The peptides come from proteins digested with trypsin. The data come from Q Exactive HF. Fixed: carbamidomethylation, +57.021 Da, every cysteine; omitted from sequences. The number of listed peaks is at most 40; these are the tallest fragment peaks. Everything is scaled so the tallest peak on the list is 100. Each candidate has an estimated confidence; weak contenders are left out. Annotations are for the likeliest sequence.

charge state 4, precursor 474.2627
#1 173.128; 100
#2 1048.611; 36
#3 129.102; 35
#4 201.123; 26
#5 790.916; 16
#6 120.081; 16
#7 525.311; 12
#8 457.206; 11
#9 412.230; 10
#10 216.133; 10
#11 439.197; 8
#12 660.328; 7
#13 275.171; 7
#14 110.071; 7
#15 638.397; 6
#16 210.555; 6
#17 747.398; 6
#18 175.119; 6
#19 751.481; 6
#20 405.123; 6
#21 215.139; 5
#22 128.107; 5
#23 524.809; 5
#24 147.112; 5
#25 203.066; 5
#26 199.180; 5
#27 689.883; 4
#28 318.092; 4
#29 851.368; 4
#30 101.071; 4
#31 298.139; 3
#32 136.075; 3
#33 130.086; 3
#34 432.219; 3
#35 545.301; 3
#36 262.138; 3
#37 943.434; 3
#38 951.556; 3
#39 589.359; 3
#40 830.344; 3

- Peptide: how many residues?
  Its length is 18 residues.

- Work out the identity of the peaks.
  110.071 = imm(H); 129.102 = y1-H2O+; 130.086 = y1-NH3+; 147.112 = y1+; 173.128 = a2+; 201.123 = b2+; 203.066 = int SD; 216.133 = int SK; 275.171 = y3+; 298.139 = int PAE; 318.092 = int SDD; 405.123 = int SDDS; 412.230 = y4+; 524.809 = y10++; 525.311 = y5+; 638.397 = y6+; 689.883 = y13++; 747.398 = y14++; 751.481 = y7+; 790.916 = y15++; 951.556 = y9+; 1048.611 = y10+

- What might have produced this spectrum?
  SIISDDSKPAELLLHGAK (confidence 99%)

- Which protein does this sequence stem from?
  Uncharacterized protein LOC116296656 (LOC116296656, A0A6P8I6C6, Actinia tenebrosa), residues 64 to 81.

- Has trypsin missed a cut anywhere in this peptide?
  No, none.